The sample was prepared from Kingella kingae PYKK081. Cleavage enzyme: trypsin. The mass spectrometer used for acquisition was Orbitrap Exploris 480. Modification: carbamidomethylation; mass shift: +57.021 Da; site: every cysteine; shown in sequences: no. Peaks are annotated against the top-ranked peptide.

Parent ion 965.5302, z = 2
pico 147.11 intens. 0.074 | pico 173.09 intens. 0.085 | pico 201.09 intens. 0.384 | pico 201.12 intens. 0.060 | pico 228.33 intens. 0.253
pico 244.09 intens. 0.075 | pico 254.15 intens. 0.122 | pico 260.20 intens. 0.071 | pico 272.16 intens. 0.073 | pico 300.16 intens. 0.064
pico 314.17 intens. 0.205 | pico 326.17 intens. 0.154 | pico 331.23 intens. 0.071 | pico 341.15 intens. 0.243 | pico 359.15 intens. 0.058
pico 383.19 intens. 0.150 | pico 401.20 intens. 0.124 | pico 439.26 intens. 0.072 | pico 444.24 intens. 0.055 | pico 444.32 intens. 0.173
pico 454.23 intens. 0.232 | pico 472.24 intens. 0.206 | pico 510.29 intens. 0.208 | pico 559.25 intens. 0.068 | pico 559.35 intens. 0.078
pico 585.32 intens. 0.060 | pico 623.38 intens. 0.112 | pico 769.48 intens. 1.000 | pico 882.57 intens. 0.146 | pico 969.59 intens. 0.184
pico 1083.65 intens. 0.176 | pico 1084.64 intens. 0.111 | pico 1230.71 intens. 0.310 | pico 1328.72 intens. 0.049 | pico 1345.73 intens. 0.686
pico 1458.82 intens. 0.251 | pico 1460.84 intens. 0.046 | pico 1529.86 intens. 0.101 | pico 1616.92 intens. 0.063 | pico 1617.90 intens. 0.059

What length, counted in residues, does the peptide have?
18 amino acid residues.

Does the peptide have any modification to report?
Modifications to report: none.

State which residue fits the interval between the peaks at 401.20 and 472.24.
Observed difference: 71.04. Matching residue: alanine (A). Residue mass: 71.04.

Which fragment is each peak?
147.11 [y1] | 173.09 [a2] | 201.09 [b2] | 201.12 [int. LS] | 254.15 [int. LSA-H2O] | 260.20 [y2] | 272.16 [int. LSA] | 300.16 [int. AID] | 314.17 [b3] | 326.17 [int. PLD] | 331.23 [y3] | 383.19 [b4-H2O] | 401.20 [b4] | 439.26 [int. LPLD] | 444.24 [a5] | 444.32 [y4] | 454.23 [b5-H2O] | 472.24 [b5] | 510.29 [int. PLDLA] | 559.35 [y5] | 585.32 [b6] | 623.38 [int. PLDLAI] | 769.48 [y7] | 882.57 [y8] | 969.59 [y9] | 1083.65 [y10] | 1230.71 [y11] | 1328.72 [y12-NH3] | 1345.73 [y12] | 1458.82 [y13] | 1529.86 [y14]

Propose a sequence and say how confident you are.
AELSAIDFNSLPLDLAIK
Conf.: near certain

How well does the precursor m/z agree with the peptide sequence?
Calculation gives m/z 965.5302, hence an error of 0.0 ppm.